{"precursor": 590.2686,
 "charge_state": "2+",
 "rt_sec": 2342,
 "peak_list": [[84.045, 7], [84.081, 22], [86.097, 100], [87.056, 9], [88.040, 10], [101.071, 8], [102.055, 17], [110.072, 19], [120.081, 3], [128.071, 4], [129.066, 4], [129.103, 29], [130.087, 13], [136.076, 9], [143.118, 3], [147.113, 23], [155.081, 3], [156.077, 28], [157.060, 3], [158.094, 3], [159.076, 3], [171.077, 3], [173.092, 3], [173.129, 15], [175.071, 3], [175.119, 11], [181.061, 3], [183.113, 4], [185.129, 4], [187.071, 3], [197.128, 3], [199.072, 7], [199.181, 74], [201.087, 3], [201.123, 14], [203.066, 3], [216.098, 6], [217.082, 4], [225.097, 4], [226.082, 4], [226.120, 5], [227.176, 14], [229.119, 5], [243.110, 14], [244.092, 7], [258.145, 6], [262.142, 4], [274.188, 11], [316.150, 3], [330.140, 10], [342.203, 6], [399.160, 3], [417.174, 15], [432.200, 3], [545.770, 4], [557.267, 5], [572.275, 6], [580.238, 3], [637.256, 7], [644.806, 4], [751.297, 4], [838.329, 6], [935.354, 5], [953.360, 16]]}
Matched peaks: 156.077 y(1) +H | 243.110 y(2) +S | 330.140 y(3) +S | 417.174 y(4) +S | 580.238 y(5) +Y | 637.256 y(6) +G | 751.297 y(7) +N | 838.329 y(8) +S | 953.360 y(9) +D | 227.176 b(2) +LI | 342.203 b(3) +D | 225.097 y(2)-H2O | 399.160 y(4)-H2O | 935.354 y(9)-H2O | 199.181 a(2) | 157.060 int SS-H2O | 175.071 int SS | 201.123 int ID-CO | 203.066 int DS | 229.119 int ID | 316.150 int IDS | 86.097 L/I immonium | 87.056 N immonium | 88.040 D immonium | 110.072 H immonium | 136.076 Y immonium
Call: LIDSNGYSSSH
Estimated probability: 99%
Other contenders: none close
Modifications: none
Monoisotopic mass: 1178.5204 Da
Precursor error: +1.9 ppm
Matched intensity: 59%
Cleavages seen: 9 of 10
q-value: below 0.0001
From protein: Serpentine Receptor, class R (srr-4, H2KYR4)
Residues: 393-403
Protein's organism: Caenorhabditis elegans
Precursor neutral mass: 1178.523 Da

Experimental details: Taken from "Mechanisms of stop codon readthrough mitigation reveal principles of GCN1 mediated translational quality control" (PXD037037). Species listed for the study: Caenorhabditis elegans and Homo sapiens. Digested with trypsin. The mass spectrometer used was Q Exactive HF, with HCD as the fragmentation method.